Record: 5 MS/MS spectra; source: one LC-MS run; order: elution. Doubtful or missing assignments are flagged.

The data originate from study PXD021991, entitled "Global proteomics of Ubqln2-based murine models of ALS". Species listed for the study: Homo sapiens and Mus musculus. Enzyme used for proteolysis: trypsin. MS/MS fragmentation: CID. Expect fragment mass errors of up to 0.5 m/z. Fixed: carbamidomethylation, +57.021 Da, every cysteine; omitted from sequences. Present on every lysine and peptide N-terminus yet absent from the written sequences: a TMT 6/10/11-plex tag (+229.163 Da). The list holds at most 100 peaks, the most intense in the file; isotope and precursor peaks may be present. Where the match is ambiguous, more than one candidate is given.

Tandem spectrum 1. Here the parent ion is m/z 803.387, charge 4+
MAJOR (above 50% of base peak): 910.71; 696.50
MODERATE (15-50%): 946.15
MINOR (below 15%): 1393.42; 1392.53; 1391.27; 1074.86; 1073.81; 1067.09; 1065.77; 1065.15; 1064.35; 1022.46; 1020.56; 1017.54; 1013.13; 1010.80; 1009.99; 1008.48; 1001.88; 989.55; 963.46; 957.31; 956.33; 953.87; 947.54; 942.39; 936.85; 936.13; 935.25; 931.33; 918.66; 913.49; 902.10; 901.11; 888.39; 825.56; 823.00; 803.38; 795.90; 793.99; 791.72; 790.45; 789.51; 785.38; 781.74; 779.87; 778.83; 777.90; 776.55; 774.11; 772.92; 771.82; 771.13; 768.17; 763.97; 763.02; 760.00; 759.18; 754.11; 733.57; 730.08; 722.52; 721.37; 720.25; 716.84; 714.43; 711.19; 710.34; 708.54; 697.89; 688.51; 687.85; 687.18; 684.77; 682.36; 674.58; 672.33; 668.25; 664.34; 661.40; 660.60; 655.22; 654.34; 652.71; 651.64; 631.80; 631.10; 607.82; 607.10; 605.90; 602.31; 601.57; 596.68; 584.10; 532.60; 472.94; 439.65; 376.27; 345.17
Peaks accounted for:
* 910.71 = y17^2
* 607.10 = y17^3
* 946.15 = y18^2
* 631.10 = y18^3
* 1009.99 = y19^2
* 720.25 = b4
* 935.25 = b6
* 1064.35 = b7
* 696.50 = b10^2
* 936.13 = b6 iso1
Top hit: TELFSQEQQAPDPSQGAPNTNHNLDSR [60%]

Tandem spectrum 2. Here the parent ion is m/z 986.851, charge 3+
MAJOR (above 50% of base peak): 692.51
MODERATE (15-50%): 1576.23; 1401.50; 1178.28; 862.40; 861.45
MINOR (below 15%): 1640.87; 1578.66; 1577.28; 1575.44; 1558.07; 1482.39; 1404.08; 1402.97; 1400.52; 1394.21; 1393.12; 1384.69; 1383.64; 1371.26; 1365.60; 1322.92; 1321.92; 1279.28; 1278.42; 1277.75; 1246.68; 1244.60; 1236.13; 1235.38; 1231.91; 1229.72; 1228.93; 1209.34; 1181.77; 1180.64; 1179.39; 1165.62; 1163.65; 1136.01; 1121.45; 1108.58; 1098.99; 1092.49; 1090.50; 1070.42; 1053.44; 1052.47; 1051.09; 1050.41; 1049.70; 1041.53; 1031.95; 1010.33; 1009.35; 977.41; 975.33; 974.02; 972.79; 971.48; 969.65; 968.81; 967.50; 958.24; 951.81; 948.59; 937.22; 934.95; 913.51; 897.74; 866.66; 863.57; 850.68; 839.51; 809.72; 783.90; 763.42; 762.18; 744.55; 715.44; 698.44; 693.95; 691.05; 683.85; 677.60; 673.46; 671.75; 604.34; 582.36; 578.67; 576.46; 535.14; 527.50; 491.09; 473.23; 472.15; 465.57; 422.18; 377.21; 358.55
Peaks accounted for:
* 472.15 = y4
* 715.44 = y6
* 692.51 = y12^2
* 1098.99 = y20^2
* 1178.28 = y22^2
* 1321.92 = y25^2
* 491.09 = b3
* 604.34 = b4
* 762.18 = b6
* 861.45 = b7
* 1393.12 = b25^2
* 1365.60 = y12-H2O
* 1049.70 = y19^2 or b19-H2O^2
* 862.40 = b7 iso1
Top hit: SSSISAVPSSQSLDSVQPEQSRPVTR [99%]
Monoisotopic mass: 2957.5257 Da
Source protein: Microtubule-associated tumor suppressor candidate 2 homolog (Mtus2, Q3UHD3)
Residues: 841-866

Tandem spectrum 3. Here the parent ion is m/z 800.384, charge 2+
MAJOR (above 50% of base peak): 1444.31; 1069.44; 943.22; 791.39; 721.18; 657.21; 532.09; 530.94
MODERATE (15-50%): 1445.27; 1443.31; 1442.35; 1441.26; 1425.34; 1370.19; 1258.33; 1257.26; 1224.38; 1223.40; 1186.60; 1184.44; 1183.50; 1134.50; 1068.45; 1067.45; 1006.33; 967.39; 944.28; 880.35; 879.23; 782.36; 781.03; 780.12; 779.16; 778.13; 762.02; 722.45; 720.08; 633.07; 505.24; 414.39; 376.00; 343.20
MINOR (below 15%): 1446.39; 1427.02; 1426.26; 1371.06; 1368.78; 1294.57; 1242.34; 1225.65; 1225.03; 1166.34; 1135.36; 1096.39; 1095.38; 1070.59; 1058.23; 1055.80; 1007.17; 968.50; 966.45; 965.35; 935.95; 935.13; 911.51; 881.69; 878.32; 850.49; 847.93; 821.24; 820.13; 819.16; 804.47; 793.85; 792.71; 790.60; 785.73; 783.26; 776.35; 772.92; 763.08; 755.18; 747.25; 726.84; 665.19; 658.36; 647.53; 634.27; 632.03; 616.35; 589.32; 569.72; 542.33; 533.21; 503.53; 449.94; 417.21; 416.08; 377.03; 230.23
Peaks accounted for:
* 665.19 = y5
* 943.22 = y7
* 1058.23 = y8
* 1257.26 = y10
* 343.20 = b1
* 414.39 = b2
* 542.33 = b3
* 657.21 = b4
* 804.47 = b5
* 1006.33 = b7
* 1134.50 = b8
* 1294.57 = b9
* 1425.34 = b10
* 776.35 = a5
* 791.39 = prec-H2O^2
* 658.36 = b4 iso1
* 944.28 = y7 iso1
* 1007.17 = b7 iso1
* 1135.36 = b8 iso1
* 1258.33 = y10 iso1
* 1426.26 = b10 iso1
Top hit: LAQDFMAQCMR [99%]
Monoisotopic mass: 1598.7570 Da
Source protein: Centrosomal protein of 170 kDa protein B (Cep170b, Q80U49)
Residues: 497-507

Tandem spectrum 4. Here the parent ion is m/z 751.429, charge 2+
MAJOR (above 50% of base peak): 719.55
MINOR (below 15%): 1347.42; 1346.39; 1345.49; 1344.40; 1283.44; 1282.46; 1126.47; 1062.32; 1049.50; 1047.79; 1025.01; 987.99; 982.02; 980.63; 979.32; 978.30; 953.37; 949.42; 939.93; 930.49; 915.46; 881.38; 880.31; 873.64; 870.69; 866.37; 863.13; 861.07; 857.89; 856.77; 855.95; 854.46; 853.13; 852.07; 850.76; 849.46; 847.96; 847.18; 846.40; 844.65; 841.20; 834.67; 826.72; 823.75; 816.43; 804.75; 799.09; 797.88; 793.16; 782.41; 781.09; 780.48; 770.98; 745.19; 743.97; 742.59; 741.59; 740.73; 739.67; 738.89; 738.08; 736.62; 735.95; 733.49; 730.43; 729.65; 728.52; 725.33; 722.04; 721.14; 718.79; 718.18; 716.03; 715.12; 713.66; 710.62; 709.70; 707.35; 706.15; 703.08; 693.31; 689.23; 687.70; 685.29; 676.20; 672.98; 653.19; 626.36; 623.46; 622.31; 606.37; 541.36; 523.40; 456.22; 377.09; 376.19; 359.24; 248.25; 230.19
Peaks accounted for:
* 376.19 = y1
* 523.40 = y2
* 622.31 = y3
* 742.59 = prec-H2O^2
* 377.09 = y1 iso1
* 623.46 = y3 iso1
Top hit: FM[Oxidation]EQVVFK [90%]
Monoisotopic mass: 1500.8416 Da

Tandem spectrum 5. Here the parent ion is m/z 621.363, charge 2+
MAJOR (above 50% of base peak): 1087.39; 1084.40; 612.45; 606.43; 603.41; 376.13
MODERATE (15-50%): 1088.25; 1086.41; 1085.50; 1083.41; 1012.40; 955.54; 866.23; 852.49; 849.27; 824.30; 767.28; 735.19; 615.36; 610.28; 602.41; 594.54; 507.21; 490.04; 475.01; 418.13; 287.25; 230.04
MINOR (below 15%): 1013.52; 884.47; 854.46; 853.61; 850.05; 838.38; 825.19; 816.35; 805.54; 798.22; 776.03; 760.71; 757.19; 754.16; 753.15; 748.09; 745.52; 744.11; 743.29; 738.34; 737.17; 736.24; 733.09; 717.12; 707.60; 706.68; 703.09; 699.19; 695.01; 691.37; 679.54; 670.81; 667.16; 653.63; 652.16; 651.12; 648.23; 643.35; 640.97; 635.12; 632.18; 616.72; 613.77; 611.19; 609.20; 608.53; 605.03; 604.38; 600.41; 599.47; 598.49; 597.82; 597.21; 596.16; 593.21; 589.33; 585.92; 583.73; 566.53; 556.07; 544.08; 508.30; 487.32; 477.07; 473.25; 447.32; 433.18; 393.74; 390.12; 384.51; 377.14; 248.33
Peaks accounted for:
* 376.13 = y1
* 507.21 = y2
* 767.28 = y4
* 824.30 = y5
* 418.13 = b2
* 475.01 = b3
* 735.19 = b5
* 866.23 = b6
* 390.12 = a2
* 838.38 = a6
* 612.45 = prec-H2O^2
* 377.14 = y1 iso1
* 508.30 = y2 iso1
* 736.24 = b5 iso1
* 825.19 = y5 iso1
Top hit: GMGFLMK [85%]
Monoisotopic mass: 1240.7078 Da
Source protein: Stalled ribosome sensor GCN1 (Gcn1, E9PVA8)
Residues: 2531-2537